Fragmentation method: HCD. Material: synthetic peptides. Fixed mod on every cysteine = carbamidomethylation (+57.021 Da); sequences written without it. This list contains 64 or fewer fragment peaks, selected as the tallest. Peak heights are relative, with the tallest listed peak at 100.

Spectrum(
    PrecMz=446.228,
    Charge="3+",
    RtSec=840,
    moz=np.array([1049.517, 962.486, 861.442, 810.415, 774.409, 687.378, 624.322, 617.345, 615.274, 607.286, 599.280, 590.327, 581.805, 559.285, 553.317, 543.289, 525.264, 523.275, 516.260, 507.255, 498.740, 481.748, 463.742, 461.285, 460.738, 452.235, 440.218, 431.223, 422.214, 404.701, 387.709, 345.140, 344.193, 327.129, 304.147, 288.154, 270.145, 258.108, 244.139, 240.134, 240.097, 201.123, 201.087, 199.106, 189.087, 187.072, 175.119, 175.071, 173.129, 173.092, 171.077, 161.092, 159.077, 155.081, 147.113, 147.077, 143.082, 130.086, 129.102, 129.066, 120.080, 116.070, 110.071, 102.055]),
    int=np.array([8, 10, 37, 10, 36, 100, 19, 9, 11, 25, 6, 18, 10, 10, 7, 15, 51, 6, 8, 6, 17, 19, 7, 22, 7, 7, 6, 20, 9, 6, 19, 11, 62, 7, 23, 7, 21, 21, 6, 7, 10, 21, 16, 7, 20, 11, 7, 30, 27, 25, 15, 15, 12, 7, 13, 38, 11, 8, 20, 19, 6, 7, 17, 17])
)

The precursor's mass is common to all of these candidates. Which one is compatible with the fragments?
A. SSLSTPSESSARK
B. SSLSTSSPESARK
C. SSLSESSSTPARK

B; SSLSTSSPESARK. The number of matched b and y ions is 11 for A, 16 for B and 8 for C.

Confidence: 99%
Annotated peaks:
m/z 147.113: y1
m/z 461.285: y4
m/z 590.327: y5
m/z 687.378: y6
m/z 344.193: y6++
m/z 774.409: y7
m/z 387.709: y7++
m/z 861.442: y8
m/z 431.223: y8++
m/z 962.486: y9
m/z 481.748: y9++
m/z 1049.517: y10
m/z 525.264: y10++
m/z 581.805: y11++
m/z 175.071: b2
m/z 288.154: b3
m/z 129.102: y1-H2O
m/z 130.086: y1-NH3
m/z 422.214: y8-H2O++
m/z 516.260: y10-H2O++
m/z 270.145: b3-H2O
m/z 147.077: a2
m/z 159.077: int SA
m/z 161.092: int ST-CO
m/z 171.077: int ST-H2O
m/z 173.129: int SL-CO
m/z 189.087: int ST
m/z 201.123: int SL
m/z 102.055: imm(E)